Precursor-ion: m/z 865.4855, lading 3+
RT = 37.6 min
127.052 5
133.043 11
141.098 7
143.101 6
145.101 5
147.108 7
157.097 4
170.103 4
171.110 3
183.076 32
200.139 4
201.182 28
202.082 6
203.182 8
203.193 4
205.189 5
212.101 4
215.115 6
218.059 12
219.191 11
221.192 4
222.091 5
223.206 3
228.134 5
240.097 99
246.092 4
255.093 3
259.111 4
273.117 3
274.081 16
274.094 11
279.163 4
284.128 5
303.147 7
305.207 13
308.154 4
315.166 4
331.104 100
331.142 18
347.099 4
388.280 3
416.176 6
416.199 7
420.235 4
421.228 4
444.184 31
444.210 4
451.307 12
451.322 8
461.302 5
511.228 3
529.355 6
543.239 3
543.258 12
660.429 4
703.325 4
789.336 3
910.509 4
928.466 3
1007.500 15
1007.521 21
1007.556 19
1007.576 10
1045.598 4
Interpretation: [+42.0106]-AC[+57.0215]GLVASNLNLK[+304.2054]PGEC[+57.0215]LK[+304.2054] [fairly confident, 90%]
Modified residues: acetylation on the N-terminus, carbamidomethylation on C2, an iTRAQ 8-plex tag on K12, carbamidomethylation on C16 and an iTRAQ 8-plex tag on K18; Formula: C98[13C]14H192N30[15N]2O33S2; Mass error: +6.4 ppm; Bond coverage: 8 of 17; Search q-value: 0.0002; Protein: Galectin-1 (Lgals1, P11762)
What each peak is: 133.043 is Imm-C(cam) | 246.092 is a2 | 274.081 is b2 | 315.166 is int(SNL) | 331.104 is b3 | 331.142 is int(C[+57.0215]GL) | 416.199 is a4 | 444.184 is b4 | 451.322 is y1 | 543.258 is b5 | 910.509 is y5 | 928.466 is b9 | 1007.500 is b16-NH3++ | 1007.556 is y6

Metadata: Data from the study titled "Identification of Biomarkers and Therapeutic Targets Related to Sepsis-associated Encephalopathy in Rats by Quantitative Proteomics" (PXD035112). Organism(s): Rattus norvegicus. Sample details: strain: Sprague-Dawley; material: whole brain tissue; time: 24 h after surgery; mixed groups: cecal ligation and puncture sepsis and sham surgery. Digestion enzyme: trypsin. MS/MS acquired on TripleTOF 5600.